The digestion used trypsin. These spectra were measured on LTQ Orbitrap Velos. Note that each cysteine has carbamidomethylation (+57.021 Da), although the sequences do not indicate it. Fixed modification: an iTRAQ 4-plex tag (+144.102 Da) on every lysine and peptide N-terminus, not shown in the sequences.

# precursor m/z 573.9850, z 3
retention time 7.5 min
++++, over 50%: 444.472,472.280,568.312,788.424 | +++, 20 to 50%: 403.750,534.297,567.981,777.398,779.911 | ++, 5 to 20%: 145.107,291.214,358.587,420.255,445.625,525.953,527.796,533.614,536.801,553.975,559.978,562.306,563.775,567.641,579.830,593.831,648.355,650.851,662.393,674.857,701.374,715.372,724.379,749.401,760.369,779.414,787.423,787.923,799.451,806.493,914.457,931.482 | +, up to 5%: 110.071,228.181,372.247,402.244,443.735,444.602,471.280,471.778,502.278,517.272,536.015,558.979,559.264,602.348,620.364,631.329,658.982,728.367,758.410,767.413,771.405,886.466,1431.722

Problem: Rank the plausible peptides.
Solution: ARFEEHKNEK [0.90]

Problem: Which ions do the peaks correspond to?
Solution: {"y1": 291.214, "y2": 420.255, "y3": 534.297, "y4": 806.493, "y4 2+": 403.750, "y5 2+": 472.280, "y6 2+": 536.801, "y8 2+": 674.857, "b2": 372.247, "b4": 648.355, "b5": 777.398, "b6": 914.457, "b7 2+": 593.831, "b8 2+": 650.851, "b9 2+": 715.372, "y2-H2O": 402.244, "y3-NH3": 517.272, "y6-H2O 2+": 527.796, "b4-NH3": 631.329, "b5-NH3": 760.369, "a4": 620.364, "a5": 749.401, "a6": 886.466, "parent-H2O 3+": 567.981, "parent-NH3 3+": 568.312, "imm H": 110.071}